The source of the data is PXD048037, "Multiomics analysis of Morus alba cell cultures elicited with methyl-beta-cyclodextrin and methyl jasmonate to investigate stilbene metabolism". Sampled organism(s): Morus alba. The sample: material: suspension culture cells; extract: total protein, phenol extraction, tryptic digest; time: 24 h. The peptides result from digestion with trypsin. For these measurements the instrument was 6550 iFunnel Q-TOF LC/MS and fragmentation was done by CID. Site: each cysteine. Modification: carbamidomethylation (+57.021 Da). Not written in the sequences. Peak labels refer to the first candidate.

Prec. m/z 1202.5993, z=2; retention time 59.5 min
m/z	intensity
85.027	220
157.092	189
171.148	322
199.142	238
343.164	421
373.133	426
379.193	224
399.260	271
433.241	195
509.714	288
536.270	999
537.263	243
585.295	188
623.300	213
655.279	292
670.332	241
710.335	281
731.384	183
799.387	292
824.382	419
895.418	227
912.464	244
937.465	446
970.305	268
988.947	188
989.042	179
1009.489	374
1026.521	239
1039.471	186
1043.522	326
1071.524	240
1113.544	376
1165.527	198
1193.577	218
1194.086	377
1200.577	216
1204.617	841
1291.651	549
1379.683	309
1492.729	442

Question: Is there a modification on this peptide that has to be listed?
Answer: No, none to report.

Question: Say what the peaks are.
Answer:
536.27	y4
1204.62	y11
1291.65	y12
937.47	y8
1492.73	y14
373.13	internal NEE
824.38	y7
1194.09	prec-NH3++
1113.54	b10
1009.49	b9-NH3
171.15	a2
799.39	b7
710.34	y6
912.46	b8
670.33	b6
1026.52	b9
199.14	b2
1193.58	prec-H2O++
1200.58	b11
623.30	y5

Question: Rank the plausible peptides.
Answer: VVEVNEELNSSPGLINSSPYEK
Probability correct: 0.99

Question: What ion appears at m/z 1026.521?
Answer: m/z 1026.521 is b9: the first 9 residues (VVEVNEELN), charge 1+.